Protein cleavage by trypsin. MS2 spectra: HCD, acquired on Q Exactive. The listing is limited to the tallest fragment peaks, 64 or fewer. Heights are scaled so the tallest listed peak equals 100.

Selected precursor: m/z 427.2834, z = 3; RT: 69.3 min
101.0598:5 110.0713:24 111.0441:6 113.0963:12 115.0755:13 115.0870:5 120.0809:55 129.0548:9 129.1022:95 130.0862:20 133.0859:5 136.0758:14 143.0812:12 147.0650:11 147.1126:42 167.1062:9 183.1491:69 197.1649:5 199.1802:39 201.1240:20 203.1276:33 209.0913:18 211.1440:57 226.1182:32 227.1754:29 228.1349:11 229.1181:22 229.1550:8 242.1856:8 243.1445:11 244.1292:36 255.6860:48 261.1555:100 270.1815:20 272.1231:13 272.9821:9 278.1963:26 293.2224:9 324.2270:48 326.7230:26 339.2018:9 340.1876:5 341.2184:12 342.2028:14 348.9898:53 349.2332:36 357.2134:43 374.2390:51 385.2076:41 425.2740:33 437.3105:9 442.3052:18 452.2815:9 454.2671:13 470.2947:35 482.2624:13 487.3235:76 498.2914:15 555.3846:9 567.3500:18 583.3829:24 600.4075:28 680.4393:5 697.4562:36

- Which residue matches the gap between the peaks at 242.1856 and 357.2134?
  The distance between the peaks is 115.0278, which fits the residue mass of aspartate (D), 115.0269.

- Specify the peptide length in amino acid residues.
  Length: 11 residues.

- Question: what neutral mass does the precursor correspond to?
  It comes to 1278.828 Da, via (m/z − 1.00728) × 3.

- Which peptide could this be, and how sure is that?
  IKDLLPILINK
Reliability: confident, 99%

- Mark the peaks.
  147.1126 = y1, 261.1555 = y2, 374.2390 = y3, 487.3235 = y4, 600.4075 = y5, 697.4562 = y6, 349.2332 = y6^2, 242.1856 = b2, 357.2134 = b3, 470.2947 = b4, 583.3829 = b5, 680.4393 = b6, 129.1022 = y1-H2O, 130.0862 = y1-NH3, 243.1445 = y2-H2O, 244.1292 = y2-NH3, 339.2018 = b3-H2O, 340.1876 = b3-NH3, 452.2815 = b4-H2O, 442.3052 = a4, 555.3846 = a5, 324.2270 = LLP internal, 341.2184 = LIN internal, 342.2028 = DLL internal, 437.3105 = LLPI internal

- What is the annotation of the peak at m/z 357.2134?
  The identity of the m/z 357.2134 peak is b3: the first 3 residues (IKD), charge 1+.

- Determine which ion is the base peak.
  m/z 261.1555 represents y2, namely the last 2 residues (NK), charge 1+.

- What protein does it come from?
  LD09503p (CG4877, Q95RV6), residues 884 to 894; number of other genes with the same peptide: 1.

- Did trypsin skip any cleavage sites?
  The peptide has 1, after K2.